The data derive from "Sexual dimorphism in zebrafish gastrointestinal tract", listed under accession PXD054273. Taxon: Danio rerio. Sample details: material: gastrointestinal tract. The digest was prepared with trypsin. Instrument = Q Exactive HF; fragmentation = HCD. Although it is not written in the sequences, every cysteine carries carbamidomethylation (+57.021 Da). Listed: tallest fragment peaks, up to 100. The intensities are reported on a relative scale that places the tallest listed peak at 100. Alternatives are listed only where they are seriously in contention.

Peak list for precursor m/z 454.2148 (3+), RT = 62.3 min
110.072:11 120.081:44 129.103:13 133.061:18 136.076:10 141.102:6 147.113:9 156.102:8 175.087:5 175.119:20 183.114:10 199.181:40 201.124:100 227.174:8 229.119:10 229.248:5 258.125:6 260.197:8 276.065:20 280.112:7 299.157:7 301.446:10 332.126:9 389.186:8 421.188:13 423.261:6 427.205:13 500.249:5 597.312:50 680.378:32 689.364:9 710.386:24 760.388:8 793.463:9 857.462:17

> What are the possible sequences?
DIDCFLGLHDR
ID confidence: 0.99

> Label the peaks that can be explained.
110.072 = Imm-H, 120.081 = Imm-F, 175.119 = y1, 201.124 = a2, 229.119 = b2, 276.065 = int DC, 299.157 = y5^2, 421.188 = int CFL, 427.205 = y3, 500.249 = y8-H2O^2, 597.312 = y5, 710.386 = y6, 857.462 = y7

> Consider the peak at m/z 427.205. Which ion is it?
m/z 427.205 is y3: the last 3 residues (HDR), charge 1+.

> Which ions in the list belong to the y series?
y1, y3, y5, y6 and y7.

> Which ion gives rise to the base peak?
m/z 201.124 is labelled a2, which refers to the first 2 residues (DI), charge 1+, minus CO.